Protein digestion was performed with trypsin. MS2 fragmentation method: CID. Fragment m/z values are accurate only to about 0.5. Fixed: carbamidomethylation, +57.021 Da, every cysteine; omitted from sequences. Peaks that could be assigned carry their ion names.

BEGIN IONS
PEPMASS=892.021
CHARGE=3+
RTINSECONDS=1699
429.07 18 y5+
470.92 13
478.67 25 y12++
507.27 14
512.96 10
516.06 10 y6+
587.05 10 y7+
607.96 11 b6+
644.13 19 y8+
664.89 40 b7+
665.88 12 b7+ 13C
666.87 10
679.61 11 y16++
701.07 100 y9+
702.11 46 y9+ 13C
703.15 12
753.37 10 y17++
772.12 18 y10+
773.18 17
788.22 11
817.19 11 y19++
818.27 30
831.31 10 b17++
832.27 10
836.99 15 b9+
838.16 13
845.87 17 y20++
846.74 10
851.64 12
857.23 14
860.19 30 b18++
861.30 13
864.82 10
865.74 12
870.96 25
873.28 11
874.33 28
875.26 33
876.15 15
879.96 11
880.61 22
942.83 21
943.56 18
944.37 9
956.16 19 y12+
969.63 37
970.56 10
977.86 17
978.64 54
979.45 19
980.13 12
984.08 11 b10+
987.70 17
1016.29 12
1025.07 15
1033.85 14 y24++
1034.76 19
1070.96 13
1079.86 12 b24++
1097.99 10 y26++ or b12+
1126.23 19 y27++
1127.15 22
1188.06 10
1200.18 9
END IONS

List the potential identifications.
MYQGGAGGDM[+15.9949]GGAM[+15.9949]DDDGPSAGGASGAGPK
ID confidence: probable

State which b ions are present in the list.
b6, b7, b9, b10, b17, b18 and b24.

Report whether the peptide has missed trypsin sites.
None.